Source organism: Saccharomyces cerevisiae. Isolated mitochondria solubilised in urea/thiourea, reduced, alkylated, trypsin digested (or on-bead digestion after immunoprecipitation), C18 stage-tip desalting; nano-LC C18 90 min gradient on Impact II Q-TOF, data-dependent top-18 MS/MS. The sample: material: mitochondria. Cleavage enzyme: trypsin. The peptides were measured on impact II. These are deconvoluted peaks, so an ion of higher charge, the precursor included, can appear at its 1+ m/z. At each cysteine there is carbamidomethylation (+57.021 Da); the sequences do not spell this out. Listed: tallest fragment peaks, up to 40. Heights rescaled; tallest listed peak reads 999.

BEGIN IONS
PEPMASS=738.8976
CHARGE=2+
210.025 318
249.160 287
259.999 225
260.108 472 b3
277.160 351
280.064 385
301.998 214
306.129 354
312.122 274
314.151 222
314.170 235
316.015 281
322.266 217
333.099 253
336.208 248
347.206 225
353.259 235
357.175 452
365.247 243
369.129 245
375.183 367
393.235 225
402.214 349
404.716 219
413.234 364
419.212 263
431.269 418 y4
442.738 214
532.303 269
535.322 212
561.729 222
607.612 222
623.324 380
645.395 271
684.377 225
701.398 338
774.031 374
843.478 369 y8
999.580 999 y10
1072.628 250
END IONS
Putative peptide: AGMFAGVDLLANIGK
Estimated probability: 90%
Modifications: none
Theoretical neutral mass: 1475.7806 Da
Taxon: Saccharomyces cerevisiae
Observed mass: 1475.781 Da